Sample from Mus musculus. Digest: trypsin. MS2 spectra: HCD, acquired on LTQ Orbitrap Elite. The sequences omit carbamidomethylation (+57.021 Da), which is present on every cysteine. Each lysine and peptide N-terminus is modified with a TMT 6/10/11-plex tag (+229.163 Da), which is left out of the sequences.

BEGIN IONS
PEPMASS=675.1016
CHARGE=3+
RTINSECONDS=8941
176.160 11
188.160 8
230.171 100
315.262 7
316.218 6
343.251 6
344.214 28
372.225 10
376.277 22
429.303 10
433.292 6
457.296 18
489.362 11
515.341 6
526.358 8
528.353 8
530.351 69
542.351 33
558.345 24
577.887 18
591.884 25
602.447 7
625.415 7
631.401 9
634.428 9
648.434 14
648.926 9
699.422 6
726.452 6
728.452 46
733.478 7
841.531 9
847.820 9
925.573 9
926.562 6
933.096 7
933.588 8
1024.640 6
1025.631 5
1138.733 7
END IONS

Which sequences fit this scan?
NITPAKVIPTPGK
How sure: 99%

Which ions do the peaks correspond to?
cleaved tag (230.171); a1+ (316.218); b1+ (344.214); y1+ (376.277); a2+ (429.303); y2+ (433.292); b2+ (457.296); internal PAK (526.358); y3+ (530.351); b6++ (542.351); b3+ (558.345); b7++ (591.884); y4+ (631.401); b8++ (648.434); y5+ (728.452); y10++ (733.478); y6+ (841.531)

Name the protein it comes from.
Nucleolin (Ncl, P09405), residues 97 to 109.

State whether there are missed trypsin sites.
Missed cleavages: 1; C-terminal to K6.